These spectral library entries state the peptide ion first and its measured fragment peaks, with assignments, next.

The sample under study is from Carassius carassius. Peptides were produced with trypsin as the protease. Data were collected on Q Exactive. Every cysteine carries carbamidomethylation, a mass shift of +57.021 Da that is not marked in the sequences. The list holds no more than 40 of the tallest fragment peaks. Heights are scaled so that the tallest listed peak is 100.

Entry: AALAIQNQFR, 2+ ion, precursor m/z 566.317
157.133		7 int. AL-CO
175.119		8 y(1)
185.128		8 int. AL
211.144		8
233.164		4
242.149		3 int. IQ
256.165		35 b(3)
266.149		3
284.161		2
299.208		6 a(4)
322.187		5 y(2)
324.228		3
327.203		21 b(4)
369.251		2 int. ALAI
403.219		2 y(6)^2
418.695		1
440.280		2
450.244		4 y(3)
466.241		1
495.280		2 y(8)^2
547.264		4 y(4)-NH3
564.289		30 y(4)
581.267		4
650.187		3
666.811		1
674.338		4
675.318		14 y(5)-NH3
692.346		89 y(5)
703.316		2
728.341		4
759.402		2
788.403		2 y(6)-NH3
789.393		2
805.430		89 y(6)
816.403		2
859.438		6 y(7)-NH3
876.467		100 y(7)
885.437		1
989.555		24 y(8)
1234.653		4
How sure: 0.99